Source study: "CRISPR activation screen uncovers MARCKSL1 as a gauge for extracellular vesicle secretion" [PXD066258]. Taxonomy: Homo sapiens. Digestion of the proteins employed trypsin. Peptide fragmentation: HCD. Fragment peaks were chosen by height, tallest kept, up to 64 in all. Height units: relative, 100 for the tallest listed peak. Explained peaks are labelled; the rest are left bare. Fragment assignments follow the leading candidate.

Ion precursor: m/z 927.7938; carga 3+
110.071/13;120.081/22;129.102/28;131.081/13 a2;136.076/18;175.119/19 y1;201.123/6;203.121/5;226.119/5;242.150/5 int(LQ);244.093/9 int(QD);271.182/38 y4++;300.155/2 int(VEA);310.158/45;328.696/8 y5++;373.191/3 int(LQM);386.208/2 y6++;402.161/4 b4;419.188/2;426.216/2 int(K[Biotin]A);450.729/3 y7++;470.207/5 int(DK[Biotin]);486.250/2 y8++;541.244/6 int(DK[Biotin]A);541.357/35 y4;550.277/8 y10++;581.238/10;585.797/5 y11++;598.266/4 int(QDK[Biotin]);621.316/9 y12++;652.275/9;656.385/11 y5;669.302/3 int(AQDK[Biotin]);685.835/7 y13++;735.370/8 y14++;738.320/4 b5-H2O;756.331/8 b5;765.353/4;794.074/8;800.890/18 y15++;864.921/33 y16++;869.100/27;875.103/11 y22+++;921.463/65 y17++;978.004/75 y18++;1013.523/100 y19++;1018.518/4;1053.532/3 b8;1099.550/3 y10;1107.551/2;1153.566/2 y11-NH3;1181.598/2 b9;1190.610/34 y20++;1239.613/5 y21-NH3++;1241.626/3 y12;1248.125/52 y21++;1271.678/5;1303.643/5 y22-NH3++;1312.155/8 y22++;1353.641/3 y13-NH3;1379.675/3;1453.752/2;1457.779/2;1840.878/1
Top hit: SAQDK[Biotin]ALLQMVEAAGAAEDDPLRR (90%)
Molecular formula: C116H193N35O40S2; Theoretical neutral mass: 2780.3585 Da; Precursor error: +0.4 ppm; Source protein: Anion exchange protein 2 (SLC4A2, P04920); Protein's organism: Homo sapiens